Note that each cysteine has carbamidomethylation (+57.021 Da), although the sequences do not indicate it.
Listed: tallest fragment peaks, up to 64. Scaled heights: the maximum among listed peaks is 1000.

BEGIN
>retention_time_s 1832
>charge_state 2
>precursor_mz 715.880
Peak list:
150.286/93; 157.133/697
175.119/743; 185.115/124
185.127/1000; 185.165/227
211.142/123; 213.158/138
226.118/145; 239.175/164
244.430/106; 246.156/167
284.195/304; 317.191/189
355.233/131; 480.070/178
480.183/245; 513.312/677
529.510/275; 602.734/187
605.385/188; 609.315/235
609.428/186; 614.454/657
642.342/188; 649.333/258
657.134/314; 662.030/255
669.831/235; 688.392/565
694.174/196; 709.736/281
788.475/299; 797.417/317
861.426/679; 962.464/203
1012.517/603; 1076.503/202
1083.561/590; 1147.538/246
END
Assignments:
ion	m/z
y1 +R	175.119
y2 +A	246.156
y3 +A	317.191
y5 +PV	513.312
y8 +SNM[Oxidation]	861.426
y9 +T	962.464
y10 +N	1076.503
y11 +A	1147.538
b2 +AL	185.127
b3 +V	284.195
b4 +A	355.233
y8-CH4SO	797.417
y10-CH4SO	1012.517
a2	157.133
LV-CO internal	185.165
LV internal	213.158
Matches:
- ALVANTSNM[Oxidation]PVAAR (prob. 90%)
Modifications: oxidation on M9
Calculated monoisotopic mass: 1429.7347 Da
Explained intensity: 52%
Source protein: V-type proton ATPase catalytic subunit A (ATP6V1A, P38606)
Protein positions: 310-323
Organism: Homo sapiens
Precursor neutral mass: 1429.745 Da

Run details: Source organism: Homo sapiens. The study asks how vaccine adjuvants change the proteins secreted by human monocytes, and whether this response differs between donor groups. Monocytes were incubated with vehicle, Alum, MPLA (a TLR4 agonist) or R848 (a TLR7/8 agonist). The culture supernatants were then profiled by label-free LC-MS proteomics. Conditions of this sample: material: monocyte culture supernatant (secretome); method: SDS-PAGE in-gel digest, nanoLC-MS/MS Q Exactive HCD, label-free. Fragmentation was carried out by HCD.